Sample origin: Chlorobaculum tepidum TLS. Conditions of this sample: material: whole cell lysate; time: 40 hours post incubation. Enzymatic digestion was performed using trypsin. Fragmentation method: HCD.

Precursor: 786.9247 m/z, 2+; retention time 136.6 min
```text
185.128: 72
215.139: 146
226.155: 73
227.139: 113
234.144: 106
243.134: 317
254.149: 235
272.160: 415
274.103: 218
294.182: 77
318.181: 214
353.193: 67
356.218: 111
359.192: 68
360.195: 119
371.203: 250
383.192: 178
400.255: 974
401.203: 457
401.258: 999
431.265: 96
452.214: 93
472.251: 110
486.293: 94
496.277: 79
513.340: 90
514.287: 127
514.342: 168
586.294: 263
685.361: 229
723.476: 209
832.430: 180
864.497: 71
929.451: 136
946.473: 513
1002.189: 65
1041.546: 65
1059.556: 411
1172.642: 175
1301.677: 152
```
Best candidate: SAIELINFVNTHSK
Posterior probability: 99%
Modifications: none
Theoretical neutral mass: 1571.8308 Da
Intensity explained: 57%
Cleavages seen: 10 of 13
Source protein: Bifunctional NAD(P)H-hydrate repair enzyme (nnrE, Q8KD16)
Protein positions: 159-172
Species: Chlorobaculum tepidum
Precursor neutral mass: 1571.835 Da
Fragment annotation: 185.128 is AI internal, 215.139 is IE-CO internal, 234.144 is y2, 243.134 is IE internal, 254.149 is b3-H2O, 272.160 is b3, 353.193 is y3-H2O, 356.218 is IEL internal, 371.203 is y3, 383.192 is b4-H2O, 401.203 is b4, 472.251 is y4, 486.293 is a5, 496.277 is b5-H2O, 514.287 is b5, 586.294 is y5, 685.361 is y6, 832.430 is y7, 929.451 is y8-NH3, 946.473 is y8, 1041.546 is y9-H2O, 1059.556 is y9, 1172.642 is y10, 1301.677 is y11